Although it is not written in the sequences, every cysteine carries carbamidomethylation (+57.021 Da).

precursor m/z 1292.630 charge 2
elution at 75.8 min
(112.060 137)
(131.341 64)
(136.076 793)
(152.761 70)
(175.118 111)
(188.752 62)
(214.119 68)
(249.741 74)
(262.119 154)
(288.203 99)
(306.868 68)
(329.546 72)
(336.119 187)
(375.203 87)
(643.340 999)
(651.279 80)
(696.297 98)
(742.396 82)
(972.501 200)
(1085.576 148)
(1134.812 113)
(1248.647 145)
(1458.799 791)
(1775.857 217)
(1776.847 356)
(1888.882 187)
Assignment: DGYVNFISDDPIYIETVPEEIR
Reliability: 0.99
Modified residues: none
Molecular formula: C117H174N26O40
Calculated mass: 2583.2381 Da
Intensity explained: 83%
Backbone bonds with an ion: 11 of 21
Source protein: Lipoprotein (TPE_1058, S6A8B8)
Neutral mass: 2583.245 Da
Stretches of unproven order: D1-Y3, V4-F6, S8-D10, P11-I12, E15-T16, P18-E20
Fragment annotation: Y immonium 136.076 | y1+ 175.118 | int VN 214.119 | int NF 262.119 | y2+ 288.203 | b3+ 336.119 | int NFI 375.203 | y5+ 643.340 | b6+ 696.297 | y6+ 742.396 | y8+ 972.501 | y9+ 1085.576 | y10+ 1248.647 | y12+ 1458.799 | y15+ 1775.857 | y15+ isotope 1776.847

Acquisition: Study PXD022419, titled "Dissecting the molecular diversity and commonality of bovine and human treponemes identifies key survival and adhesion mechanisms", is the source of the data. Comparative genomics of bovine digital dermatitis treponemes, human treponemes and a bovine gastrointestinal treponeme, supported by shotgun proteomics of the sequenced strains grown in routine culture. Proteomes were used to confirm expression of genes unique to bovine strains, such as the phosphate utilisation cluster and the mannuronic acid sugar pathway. The sample: organism: Treponema pedis; material: cell pellet. Peptides were produced with trypsin as the protease. Data acquired on Q Exactive.